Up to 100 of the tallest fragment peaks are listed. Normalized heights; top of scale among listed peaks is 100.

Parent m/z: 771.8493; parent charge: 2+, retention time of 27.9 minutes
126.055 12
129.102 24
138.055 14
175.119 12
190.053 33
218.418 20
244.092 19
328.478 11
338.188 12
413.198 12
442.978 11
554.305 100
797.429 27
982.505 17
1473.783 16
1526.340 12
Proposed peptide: [+42.0106]-M[+15.9949]DQQGQSGVPGPAGR (confidence 90%)
Modifications: acetylation on the N-terminus and oxidation on M1 | Elemental formula: C61H99N21O24S | Monoisotopic mass: 1541.6893 Da | Precursor error: -3.4 ppm | Explained intensity: 59% | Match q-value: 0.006 | Order not fixed by the main ion series: D2-Q4, G5-Q6, S7-V9, P10-G14
Labelled peaks: y1 (175.12), b1 (190.05), int. DQ (244.09), y6 (554.31), y9 (797.43), y11 (982.51)

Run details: Trypsin shaving of the conidial surface of four Aspergillus species (A. fumigatus, A. fischeri, A. oerlinghausenensis, A. lentulus) in resting and swollen (4 h germinated) conidia. The aim is to find surface proteins unique to A. fumigatus. Three biological replicates per species. Experimental condition: material: conidial surface peptides (trypsin shaving); medium: potato dextrose agar. Digestion enzyme: trypsin. The instrument used was Q Exactive HF.